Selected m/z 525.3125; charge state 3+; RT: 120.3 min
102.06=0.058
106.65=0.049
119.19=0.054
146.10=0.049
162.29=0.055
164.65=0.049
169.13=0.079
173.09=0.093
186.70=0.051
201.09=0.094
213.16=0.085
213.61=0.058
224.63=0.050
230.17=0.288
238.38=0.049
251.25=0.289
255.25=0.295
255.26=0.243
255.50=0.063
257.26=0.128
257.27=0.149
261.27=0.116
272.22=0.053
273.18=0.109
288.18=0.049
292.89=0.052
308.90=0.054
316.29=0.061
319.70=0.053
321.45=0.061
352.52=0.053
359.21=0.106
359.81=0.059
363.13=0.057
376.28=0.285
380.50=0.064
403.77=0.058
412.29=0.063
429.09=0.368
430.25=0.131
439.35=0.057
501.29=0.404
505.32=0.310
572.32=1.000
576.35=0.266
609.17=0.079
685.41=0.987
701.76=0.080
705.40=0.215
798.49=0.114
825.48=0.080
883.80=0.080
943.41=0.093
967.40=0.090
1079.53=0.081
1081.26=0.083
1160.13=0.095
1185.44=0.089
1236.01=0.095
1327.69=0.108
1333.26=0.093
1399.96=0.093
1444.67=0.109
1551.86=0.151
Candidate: (+229.16)-EAAALIAEAEK(+229.16)
Match probability: 0.99
Elemental formula: C64[13C]8H122N14[15N]2O22 | Monoisotopic mass: 1572.9129 Da | Precursor mass error: +1.8 ppm | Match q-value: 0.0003 | From protein: N-ethylmaleimide-sensitive factor attachment protein, alpha b (A0A3Q2G9D7) | Taxon: Cyprinodon variegatus | Measured neutral mass: 1572.916 Da
Assignments:
102.06=0.058 "immonium E"
106.65=0.049 "n/a"
119.19=0.054 "n/a"
146.10=0.049 "n/a"
162.29=0.055 "n/a"
164.65=0.049 "n/a"
169.13=0.079 "n/a"
173.09=0.093 "internal AE-CO"
186.70=0.051 "n/a"
201.09=0.094 "internal AE"
213.16=0.085 "n/a"
213.61=0.058 "n/a"
224.63=0.050 "n/a"
230.17=0.288 "intact tag"
238.38=0.049 "n/a"
251.25=0.289 "n/a"
255.25=0.295 "n/a"
255.26=0.243 "n/a"
255.50=0.063 "n/a"
257.26=0.128 "n/a"
257.27=0.149 "n/a"
261.27=0.116 "n/a"
272.22=0.053 "n/a"
273.18=0.109 "n/a"
288.18=0.049 "n/a"
292.89=0.052 "n/a"
308.90=0.054 "n/a"
316.29=0.061 "n/a"
319.70=0.053 "n/a"
321.45=0.061 "n/a"
352.52=0.053 "n/a"
359.21=0.106 "b1"
359.81=0.059 "n/a"
363.13=0.057 "n/a"
376.28=0.285 "y1"
380.50=0.064 "n/a"
403.77=0.058 "n/a"
412.29=0.063 "n/a"
429.09=0.368 "n/a"
430.25=0.131 "b2"
439.35=0.057 "n/a"
501.29=0.404 "b3"
505.32=0.310 "y2"
572.32=1.000 "b4"
576.35=0.266 "y3"
609.17=0.079 "n/a"
685.41=0.987 "b5"
701.76=0.080 "n/a"
705.40=0.215 "y4"
798.49=0.114 "b6"
825.48=0.080 "n/a"
883.80=0.080 "n/a"
943.41=0.093 "n/a"
967.40=0.090 "n/a"
1079.53=0.081 "n/a"
1081.26=0.083 "n/a"
1160.13=0.095 "n/a"
1185.44=0.089 "n/a"
1236.01=0.095 "n/a"
1327.69=0.108 "n/a"
1333.26=0.093 "n/a"
1399.96=0.093 "n/a"
1444.67=0.109 "n/a"
1551.86=0.151 "n/a"

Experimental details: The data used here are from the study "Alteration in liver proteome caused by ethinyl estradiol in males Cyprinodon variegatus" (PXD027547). The sample analysed here came from Cyprinodon variegatus. Sample conditions: run type: fraction series; material: liver; sex: male; TMT mix: 5 ethinyl estradiol 100 ng/L pools and 5 solvent control (DMSO) pools; time: 7 days exposure. Enzyme: trypsin. MS/MS acquired on LTQ Orbitrap Elite.